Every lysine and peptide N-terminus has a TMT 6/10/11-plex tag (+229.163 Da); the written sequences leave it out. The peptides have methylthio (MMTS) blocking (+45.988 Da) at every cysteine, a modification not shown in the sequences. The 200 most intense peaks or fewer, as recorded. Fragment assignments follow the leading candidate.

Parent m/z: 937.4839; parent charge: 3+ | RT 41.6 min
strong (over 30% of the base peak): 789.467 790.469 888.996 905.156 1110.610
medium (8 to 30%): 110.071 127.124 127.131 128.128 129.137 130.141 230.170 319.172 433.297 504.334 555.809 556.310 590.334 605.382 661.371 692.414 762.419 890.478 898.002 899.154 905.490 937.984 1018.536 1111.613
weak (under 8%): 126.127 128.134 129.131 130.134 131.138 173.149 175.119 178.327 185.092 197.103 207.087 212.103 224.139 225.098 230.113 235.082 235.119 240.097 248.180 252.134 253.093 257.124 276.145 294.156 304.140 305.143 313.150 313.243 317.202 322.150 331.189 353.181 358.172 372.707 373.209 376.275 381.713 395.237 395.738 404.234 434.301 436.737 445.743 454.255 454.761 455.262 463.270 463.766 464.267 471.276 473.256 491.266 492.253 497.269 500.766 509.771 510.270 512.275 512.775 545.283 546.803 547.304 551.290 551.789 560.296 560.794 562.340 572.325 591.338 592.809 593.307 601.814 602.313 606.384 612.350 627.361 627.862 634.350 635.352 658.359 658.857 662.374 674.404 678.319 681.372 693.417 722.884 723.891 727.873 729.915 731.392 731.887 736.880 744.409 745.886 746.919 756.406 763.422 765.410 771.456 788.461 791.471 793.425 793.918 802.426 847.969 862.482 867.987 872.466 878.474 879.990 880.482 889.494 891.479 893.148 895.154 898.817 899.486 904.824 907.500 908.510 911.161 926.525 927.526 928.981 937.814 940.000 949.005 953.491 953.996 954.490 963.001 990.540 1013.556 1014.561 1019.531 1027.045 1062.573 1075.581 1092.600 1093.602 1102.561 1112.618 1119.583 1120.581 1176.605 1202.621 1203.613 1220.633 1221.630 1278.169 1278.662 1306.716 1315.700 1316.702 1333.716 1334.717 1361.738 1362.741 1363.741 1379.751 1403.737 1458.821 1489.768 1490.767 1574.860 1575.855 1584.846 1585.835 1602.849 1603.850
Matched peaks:
m/z 376.275: y(1)+ +K
m/z 433.297: y(2)+ +G
m/z 504.334: y(3)+ +A
m/z 605.382: y(4)+ +T
m/z 692.414: y(5)+ +S
m/z 789.467: y(6)+ +P
m/z 395.237: y(6)++
m/z 926.525: y(7)+ +H
m/z 463.766: y(7)++
m/z 1013.556: y(8)+ +S
m/z 1110.610: y(9)+ +P
m/z 555.809: y(9)++
m/z 612.350: y(10)++ +I
m/z 317.202: b(1)+ +S
m/z 404.234: b(2)+ +S
m/z 491.266: b(3)+ +S
m/z 590.334: b(4)+ +V
m/z 661.371: b(5)+ +A
m/z 762.419: b(6)+ +T
m/z 890.478: b(7)+ +Q
m/z 1018.536: b(8)+ +Q
m/z 1119.583: b(9)+ +T
m/z 1220.633: b(10)+ +T
m/z 1333.716: b(11)+ +L
m/z 674.404: y(5)-H2O+
m/z 771.456: y(6)-H2O+
m/z 908.510: y(7)-H2O+
m/z 454.761: y(7)-H2O++
m/z 1092.600: y(9)-H2O+
m/z 546.803: y(9)-H2O++
m/z 1379.751: y(12)-H3PO4+
m/z 746.919: y(13)-H3PO4++
m/z 847.969: y(15)-H3PO4++
m/z 473.256: b(3)-H2O+
m/z 572.325: b(4)-H2O+
m/z 744.409: b(6)-H2O+
m/z 872.466: b(7)-H2O+
m/z 1102.561: b(9)-NH3+
m/z 1202.621: b(10)-H2O+
m/z 1315.700: b(11)-H2O+
m/z 1489.768: b(13)-H3PO4+
m/z 1602.849: b(14)-H3PO4+
m/z 463.270: a(3)+
m/z 562.340: a(4)+
m/z 862.482: a(7)+
m/z 990.540: a(8)+
m/z 904.824: prec-H3PO4+++
m/z 185.092: int. PS
m/z 197.103: int. SH-CO
m/z 207.087: int. SH-H2O
m/z 212.103: int. TQ-H2O
m/z 225.098: int. SH
m/z 230.113: int. TQ
m/z 235.119: int. HP
m/z 257.124: int. QQ
m/z 304.140: int. PSH-H2O
m/z 322.150: int. PSH
m/z 358.172: int. TQQ
m/z 110.071: imm H
m/z 230.170: cleaved tag
m/z 126.127: reporter ion
m/z 127.124: reporter ion
m/z 127.131: reporter ion
m/z 128.128: reporter ion
m/z 128.134: reporter ion
m/z 129.131: reporter ion
m/z 129.137: reporter ion
m/z 130.134: reporter ion
m/z 130.141: reporter ion
m/z 131.138: reporter ion
m/z 305.143: int. PSH-H2O 13C
m/z 395.738: y(6)++ 13C
m/z 434.301: y(2)+ 13C
m/z 455.262: y(7)-H2O++ 13C
m/z 464.267: y(7)++ 13C
m/z 547.304: y(9)-H2O++ 13C
m/z 556.310: y(9)++ 13C
m/z 591.338: b(4)+ 13C
m/z 606.384: y(4)+ 13C
m/z 662.374: b(5)+ 13C
m/z 693.417: y(5)+ 13C
m/z 763.422: b(6)+ 13C
m/z 790.469: y(6)+ 13C
m/z 791.471: y(6)+ 13C2
m/z 891.479: b(7)+ 13C
m/z 927.526: y(7)+ 13C
m/z 1014.561: y(8)+ 13C
m/z 1019.531: b(8)+ 13C
m/z 1093.602: y(9)-H2O+ 13C
m/z 1111.613: y(9)+ 13C
m/z 1112.618: y(9)+ 13C2
m/z 1120.581: b(9)+ 13C
m/z 1221.630: b(10)+ 13C
m/z 1316.702: b(11)-H2O+ 13C
m/z 1334.717: b(11)+ 13C
m/z 1490.767: b(13)-H3PO4+ 13C
m/z 1603.850: b(14)-H3PO4+ 13C
Match: SSSVATQQTTLS[Phospho]SIPSHPSTAGK [weak]; SSSVATQQTTLSS[Phospho]IPSHPSTAGK [weak]
Localization is not certain.
Precursor neutral mass: 2809.430 Da

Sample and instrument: The biological material was derived from Mus musculus. Conditions of this sample: strain: C57BL/6J; material: quadriceps muscle; extract: TiO2 phosphopeptide enrichment (acetyl-lysine flow-through); sex: male; mixed groups: young, aged, aged + Corylin, pooled reference. The protein sample was treated with trypsin for digestion. The instrument was Orbitrap Fusion Lumos.